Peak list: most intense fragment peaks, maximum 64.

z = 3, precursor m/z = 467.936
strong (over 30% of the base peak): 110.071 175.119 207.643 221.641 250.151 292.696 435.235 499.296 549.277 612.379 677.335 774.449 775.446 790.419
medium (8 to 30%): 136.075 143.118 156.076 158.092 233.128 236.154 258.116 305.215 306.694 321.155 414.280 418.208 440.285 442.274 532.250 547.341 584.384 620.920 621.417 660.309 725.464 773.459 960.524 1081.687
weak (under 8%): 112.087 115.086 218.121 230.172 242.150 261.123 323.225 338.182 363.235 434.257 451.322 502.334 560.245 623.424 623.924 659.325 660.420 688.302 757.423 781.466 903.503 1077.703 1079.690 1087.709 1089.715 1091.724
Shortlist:
  (+304.21)-HGLLQNPYR | 99%
Monoisotopic mass: 1400.7849 Da | Matched intensity: 67% | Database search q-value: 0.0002 | Observed mass: 1400.786 Da | Order not fixed by the main ion series: none
What each peak is:
m/z 221.641: b1++
m/z 499.296: b2
m/z 250.151: b2++
m/z 677.335: y5
m/z 175.119: y1
m/z 435.235: y3
m/z 549.277: y4
m/z 612.379: b3
m/z 790.419: y6
m/z 110.071: Imm-H
m/z 660.309: y5-NH3
m/z 418.208: y3-NH3
m/z 306.694: b3++
m/z 305.215: cleaved tag
m/z 442.274: b1
m/z 584.384: a3
m/z 532.250: y4-NH3
m/z 414.280: a1
m/z 960.524: y8
m/z 725.464: b4
m/z 158.092: y1-NH3
m/z 233.128: internal PY-CO
m/z 321.155: y2-NH3
m/z 136.075: Imm-Y
m/z 112.087: Imm-R-NH3
m/z 218.121: y3++
m/z 338.182: y2
m/z 242.150: internal LQ
m/z 903.503: y7
m/z 363.235: b4++
m/z 261.123: internal PY

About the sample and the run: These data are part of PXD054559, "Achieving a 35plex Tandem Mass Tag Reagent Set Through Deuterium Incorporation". The biological source of the sample is Homo sapiens. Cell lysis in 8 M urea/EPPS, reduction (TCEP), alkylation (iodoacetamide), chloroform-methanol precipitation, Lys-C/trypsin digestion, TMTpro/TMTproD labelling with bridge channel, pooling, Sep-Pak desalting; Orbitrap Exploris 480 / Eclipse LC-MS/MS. The sample: material: cells. Protease: trypsin. These are HCD spectra.